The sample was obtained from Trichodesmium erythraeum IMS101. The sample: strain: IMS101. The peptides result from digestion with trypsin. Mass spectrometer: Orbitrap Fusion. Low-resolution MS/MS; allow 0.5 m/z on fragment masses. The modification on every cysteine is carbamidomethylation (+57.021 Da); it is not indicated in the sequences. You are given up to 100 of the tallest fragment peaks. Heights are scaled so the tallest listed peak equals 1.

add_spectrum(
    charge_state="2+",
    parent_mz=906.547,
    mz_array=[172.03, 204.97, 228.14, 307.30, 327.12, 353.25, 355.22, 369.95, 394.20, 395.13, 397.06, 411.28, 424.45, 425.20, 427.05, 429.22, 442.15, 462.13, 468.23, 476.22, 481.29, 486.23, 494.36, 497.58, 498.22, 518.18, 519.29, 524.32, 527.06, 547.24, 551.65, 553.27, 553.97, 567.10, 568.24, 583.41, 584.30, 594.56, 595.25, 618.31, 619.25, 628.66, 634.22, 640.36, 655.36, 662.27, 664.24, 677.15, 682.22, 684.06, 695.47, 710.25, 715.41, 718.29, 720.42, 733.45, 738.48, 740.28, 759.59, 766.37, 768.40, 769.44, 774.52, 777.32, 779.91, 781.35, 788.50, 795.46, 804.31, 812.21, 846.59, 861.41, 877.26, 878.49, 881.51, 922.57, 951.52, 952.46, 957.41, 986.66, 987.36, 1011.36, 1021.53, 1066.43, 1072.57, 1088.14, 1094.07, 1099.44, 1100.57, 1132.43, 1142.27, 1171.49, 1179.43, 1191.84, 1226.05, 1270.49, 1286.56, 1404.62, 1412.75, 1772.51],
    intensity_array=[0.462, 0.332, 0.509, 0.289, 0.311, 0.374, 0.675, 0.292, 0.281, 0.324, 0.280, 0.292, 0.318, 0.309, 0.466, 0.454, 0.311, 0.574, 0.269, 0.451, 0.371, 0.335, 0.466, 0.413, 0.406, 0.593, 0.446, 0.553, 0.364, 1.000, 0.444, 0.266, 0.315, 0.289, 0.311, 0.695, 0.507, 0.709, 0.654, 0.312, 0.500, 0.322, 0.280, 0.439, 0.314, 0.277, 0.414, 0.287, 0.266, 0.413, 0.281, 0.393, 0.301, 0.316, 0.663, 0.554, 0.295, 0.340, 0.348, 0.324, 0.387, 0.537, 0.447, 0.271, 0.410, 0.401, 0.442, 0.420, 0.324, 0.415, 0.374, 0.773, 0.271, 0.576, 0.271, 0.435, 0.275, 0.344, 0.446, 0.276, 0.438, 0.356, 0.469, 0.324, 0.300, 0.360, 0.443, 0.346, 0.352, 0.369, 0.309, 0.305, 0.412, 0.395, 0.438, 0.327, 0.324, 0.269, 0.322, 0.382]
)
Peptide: GLGATSLLILVGVAIDTAK
How sure: 90%
PTMs: none
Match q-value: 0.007
Source protein: Protein translocase subunit SecY (secY, Q110C5)
Protein's organism: Trichodesmium erythraeum
Neutral mass: 1811.079 Da
Order not fixed by the main ion series: G1-G3, A4-T5, S6-L8, L10-V11, G12-V13, I15-K19
Fragment matches: 228.14 is b3, 547.24 is y5, 618.31 is y6, 695.47 is b8-H2O, 774.52 is y8, 986.66 is y10, 1099.44 is y11, 1412.75 is y14